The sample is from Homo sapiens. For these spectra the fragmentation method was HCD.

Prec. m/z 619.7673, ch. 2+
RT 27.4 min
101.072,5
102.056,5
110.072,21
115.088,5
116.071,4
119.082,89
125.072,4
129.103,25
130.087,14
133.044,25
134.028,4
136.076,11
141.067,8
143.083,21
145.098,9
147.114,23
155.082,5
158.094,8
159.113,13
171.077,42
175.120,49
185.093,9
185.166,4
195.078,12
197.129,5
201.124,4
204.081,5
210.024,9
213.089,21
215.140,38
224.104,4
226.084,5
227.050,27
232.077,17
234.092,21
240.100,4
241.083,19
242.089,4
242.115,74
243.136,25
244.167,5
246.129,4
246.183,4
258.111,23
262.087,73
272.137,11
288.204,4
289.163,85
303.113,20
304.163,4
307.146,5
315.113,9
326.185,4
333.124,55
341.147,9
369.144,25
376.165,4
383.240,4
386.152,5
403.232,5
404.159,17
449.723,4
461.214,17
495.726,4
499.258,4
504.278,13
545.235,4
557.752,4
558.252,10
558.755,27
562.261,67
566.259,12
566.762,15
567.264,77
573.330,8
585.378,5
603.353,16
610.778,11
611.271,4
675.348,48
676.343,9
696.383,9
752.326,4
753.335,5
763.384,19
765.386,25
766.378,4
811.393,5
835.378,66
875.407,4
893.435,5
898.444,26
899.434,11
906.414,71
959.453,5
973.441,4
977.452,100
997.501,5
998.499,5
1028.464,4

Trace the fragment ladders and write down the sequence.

Precursor: m/z 619.7673; charge: 2+; neutral mass: 1237.520 Da.

y ladder (C-terminus first), start = water + proton (19.018):
y1 175.120: +156.102 = R
y2 289.163: +114.043 = N
y4 461.214: +172.051 = a gap (could be D + G, in either order)
y5 562.261: +101.047 = T
y6 675.348: +113.087 = L/I
y7 835.378: +160.030 = C(+57.02)
y8 906.414: +71.036 = A
y9 977.452: +71.038 = A
Difference between MH+ and the last y ion: 261.08 = a gap (could be C(+57.02) + T, or M(+15.99) + N, in either order)

b series read N-terminus first; origin at a proton (1.007):
b2 262.087: +261.080 = a gap (could be C(+57.02) + T, or M(+15.99) + N, in either order)
b3 333.124: +71.037 = A
b4 404.159: +71.035 = A

Together the steps give (261.080 Da)AAC[+57.0215]LT(172.051 Da)NR, with each open stretch written as its mass. L is written for L/I.

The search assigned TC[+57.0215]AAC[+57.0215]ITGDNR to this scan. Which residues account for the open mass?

261.080 = TC[+57.0215] (calculated 261.078)
172.051 = GD (calculated 172.048)
The peptide's calculated mass is 1237.518 Da.

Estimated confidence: 0.90
Peak annotations:
* 175.120 = y_1 +R
* 289.163 = y_2 +N
* 461.214 = y_4 +GD
* 562.261 = y_5 +T
* 675.348 = y_6 +I
* 835.378 = y_7 +C[+57.0215]
* 906.414 = y_8 +A
* 977.452 = y_9 +A
* 262.087 = b_2 +TC[+57.0215]
* 333.124 = b_3 +A
* 404.159 = b_4 +A
* 158.094 = y_1-NH3
* 272.137 = y_2-NH3
* 545.235 = y_5-NH3
* 315.113 = b_3-H2O
* 386.152 = b_4-H2O
* 234.092 = a_2
* 376.165 = a_4
* 303.113 = internal C[+57.0215]AA
* 133.044 = Imm-C(cam)